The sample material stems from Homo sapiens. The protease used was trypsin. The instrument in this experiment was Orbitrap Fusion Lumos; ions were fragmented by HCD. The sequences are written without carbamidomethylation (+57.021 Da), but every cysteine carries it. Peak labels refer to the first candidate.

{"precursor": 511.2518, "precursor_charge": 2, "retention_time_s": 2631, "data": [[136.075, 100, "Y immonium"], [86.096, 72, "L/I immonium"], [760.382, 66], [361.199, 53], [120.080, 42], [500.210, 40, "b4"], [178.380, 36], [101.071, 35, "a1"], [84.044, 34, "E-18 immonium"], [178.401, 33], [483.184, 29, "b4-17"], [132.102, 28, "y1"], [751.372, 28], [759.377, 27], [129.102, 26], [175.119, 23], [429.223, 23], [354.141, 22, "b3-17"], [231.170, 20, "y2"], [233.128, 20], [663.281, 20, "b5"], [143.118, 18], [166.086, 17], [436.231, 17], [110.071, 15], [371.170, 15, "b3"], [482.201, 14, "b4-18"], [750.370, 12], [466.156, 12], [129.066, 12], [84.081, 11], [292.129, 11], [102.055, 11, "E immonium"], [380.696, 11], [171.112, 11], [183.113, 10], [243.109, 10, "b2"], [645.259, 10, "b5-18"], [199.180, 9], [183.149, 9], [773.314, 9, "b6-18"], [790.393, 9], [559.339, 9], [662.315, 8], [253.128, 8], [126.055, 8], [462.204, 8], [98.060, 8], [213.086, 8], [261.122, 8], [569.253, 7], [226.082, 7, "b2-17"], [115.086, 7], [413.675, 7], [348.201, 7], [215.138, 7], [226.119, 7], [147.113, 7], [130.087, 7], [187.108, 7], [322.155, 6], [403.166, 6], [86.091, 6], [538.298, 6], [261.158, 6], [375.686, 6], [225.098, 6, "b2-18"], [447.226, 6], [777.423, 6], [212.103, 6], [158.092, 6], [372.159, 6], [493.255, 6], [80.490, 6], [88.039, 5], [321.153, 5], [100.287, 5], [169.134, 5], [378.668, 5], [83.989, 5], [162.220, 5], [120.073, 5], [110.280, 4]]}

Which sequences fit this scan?
QNQEYQVL
ID confidence: 99%